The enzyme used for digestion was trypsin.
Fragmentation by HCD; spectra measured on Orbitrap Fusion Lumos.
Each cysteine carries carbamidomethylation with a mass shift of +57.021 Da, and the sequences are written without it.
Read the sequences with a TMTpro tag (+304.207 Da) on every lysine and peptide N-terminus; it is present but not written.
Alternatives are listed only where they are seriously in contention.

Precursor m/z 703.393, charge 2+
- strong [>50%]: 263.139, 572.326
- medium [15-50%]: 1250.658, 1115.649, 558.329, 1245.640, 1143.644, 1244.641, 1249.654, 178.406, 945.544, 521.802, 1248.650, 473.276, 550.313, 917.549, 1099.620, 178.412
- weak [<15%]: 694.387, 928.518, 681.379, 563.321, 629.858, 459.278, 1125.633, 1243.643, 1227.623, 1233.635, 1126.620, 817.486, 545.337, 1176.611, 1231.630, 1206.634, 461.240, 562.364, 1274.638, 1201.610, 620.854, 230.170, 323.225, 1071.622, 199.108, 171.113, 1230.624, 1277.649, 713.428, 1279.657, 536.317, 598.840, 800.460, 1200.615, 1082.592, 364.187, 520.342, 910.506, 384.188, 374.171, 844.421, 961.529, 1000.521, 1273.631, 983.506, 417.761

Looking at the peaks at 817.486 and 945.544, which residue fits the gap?
The residue matching the gap of 128.058 is glutamine (Q), residue mass 128.059.

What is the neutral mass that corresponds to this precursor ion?
It comes to 1404.771 Da, via (m/z − 1.00728) × 2.

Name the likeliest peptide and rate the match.
- TRPASQPTPF (confidence 0.99)

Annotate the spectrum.
263.139,y2
572.326,b8(2+)
1115.649,a8
1143.644,b8
945.544,b6
521.802,b7(2+)
473.276,b6(2+)
917.549,a6
694.387,precursor-18(2+)
928.518,b6-17
563.321,b8-18(2+)
1125.633,b8-18
1126.620,b8-17
817.486,b5
545.337,b2-17
461.240,y4
562.364,b2
620.854,b9(2+)
199.108,int PT
171.113,int PT-28
713.428,b4-17
800.460,b5-17
364.187,y3
384.188,int PASQ
844.421,y8
1000.521,y9

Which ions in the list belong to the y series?
y2, y3, y4, y8 and y9.